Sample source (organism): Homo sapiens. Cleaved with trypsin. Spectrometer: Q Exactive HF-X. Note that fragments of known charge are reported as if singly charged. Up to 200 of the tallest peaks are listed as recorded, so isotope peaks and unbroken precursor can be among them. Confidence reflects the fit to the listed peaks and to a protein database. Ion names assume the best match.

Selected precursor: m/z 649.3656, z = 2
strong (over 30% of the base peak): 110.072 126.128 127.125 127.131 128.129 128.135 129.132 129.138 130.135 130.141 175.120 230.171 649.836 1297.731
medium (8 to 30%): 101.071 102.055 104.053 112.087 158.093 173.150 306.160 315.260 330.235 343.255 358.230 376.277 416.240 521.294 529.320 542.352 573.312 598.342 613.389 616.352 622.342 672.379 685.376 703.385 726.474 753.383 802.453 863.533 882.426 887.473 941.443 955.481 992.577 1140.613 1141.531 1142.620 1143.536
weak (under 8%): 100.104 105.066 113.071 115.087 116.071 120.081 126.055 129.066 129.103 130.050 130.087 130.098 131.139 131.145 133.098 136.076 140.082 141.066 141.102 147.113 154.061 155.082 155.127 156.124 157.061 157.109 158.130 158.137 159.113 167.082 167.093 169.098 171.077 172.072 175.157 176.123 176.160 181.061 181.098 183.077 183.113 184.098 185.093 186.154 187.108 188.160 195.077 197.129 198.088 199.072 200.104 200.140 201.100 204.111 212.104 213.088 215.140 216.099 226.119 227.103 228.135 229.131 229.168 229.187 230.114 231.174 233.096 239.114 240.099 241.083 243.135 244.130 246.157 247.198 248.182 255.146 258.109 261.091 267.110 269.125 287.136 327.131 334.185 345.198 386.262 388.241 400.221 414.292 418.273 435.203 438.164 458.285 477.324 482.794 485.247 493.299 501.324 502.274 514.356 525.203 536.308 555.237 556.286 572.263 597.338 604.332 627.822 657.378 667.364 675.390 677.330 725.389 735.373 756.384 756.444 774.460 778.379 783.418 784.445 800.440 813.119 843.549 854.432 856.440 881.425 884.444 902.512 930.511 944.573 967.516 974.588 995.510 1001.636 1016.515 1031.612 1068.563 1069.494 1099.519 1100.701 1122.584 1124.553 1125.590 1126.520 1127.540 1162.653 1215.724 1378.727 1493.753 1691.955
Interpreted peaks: [(101.071, "immonium Q"), (102.055, "immonium E"), (104.053, "immonium M"), (110.072, "immonium H"), (112.087, "immonium R-17"), (126.128, "reporter ion"), (127.125, "reporter ion"), (127.131, "reporter ion"), (128.129, "reporter ion"), (128.135, "reporter ion"), (129.132, "reporter ion"), (129.138, "reporter ion"), (130.135, "reporter ion"), (130.141, "reporter ion"), (131.139, "reporter ion"), (131.145, "reporter ion"), (157.109, "y1-18"), (158.093, "y1-17"), (175.120, "y1"), (176.123, "y1 isotope"), (230.171, "cleaved tag"), (231.174, "cleaved tag isotope"), (306.160, "y2"), (315.260, "a1"), (343.255, "b1"), (414.292, "b2"), (435.203, "y3"), (514.356, "a3"), (542.352, "b3"), (555.237, "y4-17"), (572.263, "y4"), (613.389, "b4"), (726.474, "b5"), (756.384, "y6"), (863.533, "b6"), (884.444, "y7"), (955.481, "y8"), (992.577, "b7"), (1297.731, "parent")]
Interpretation: [TMT6plex]-LAQALHEMR
Match probability: 0.99
Other candidates: none
PTMs: a TMT 6/10/11-plex tag on the N-terminus
Formula: C53[13C]4H97N16[15N]O15S
Monoisotopic mass: 1296.7175 Da
Bond coverage: 8 of 8
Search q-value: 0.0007
Species: Homo sapiens
Neutral mass: 1296.717 Da
Order not shown by the fragments: none